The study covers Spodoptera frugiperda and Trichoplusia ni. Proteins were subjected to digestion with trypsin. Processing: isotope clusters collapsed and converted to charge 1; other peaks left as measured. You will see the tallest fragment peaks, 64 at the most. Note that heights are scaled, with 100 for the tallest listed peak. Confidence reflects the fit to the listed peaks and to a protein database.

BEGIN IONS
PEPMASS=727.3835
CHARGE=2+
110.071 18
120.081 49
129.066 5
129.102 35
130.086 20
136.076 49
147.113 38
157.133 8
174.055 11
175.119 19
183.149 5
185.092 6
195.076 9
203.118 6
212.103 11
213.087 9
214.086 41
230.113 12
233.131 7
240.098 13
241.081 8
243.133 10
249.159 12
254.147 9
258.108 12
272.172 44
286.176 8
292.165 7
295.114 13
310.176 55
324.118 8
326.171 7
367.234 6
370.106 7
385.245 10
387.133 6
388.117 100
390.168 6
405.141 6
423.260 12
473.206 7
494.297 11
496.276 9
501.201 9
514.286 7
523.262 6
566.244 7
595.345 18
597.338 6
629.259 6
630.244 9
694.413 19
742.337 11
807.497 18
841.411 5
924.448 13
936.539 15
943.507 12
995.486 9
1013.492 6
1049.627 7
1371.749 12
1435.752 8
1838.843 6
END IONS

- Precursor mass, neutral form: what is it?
  Applying (m/z − 1.00728) × 2 yields 1452.752 Da.

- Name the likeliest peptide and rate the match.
  QEM(ox)LEIVTAIYK
Probability: 0.99

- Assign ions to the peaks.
  129.102: y1-H2O
130.086: y1-NH3
136.076: imm. Y
147.113: y1
230.113: a2
240.098: b2-H2O
241.081: b2-NH3
243.133: internal LE
258.108: b2
286.176: internal TAI
292.165: y2-H2O
310.176: y2
385.245: internal IVTA
387.133: b3-H2O
388.117: b3-NH3
390.168: internal EM(ox)L
405.141: b3
423.260: y3
494.297: y4
501.201: b4-NH3
595.345: y5
629.259: b5-H2O
630.244: b5-NH3
694.413: y6
742.337: b6-H2O
807.497: y7
841.411: b7-H2O
936.539: y8
1013.492: b9-H2O
1049.627: y9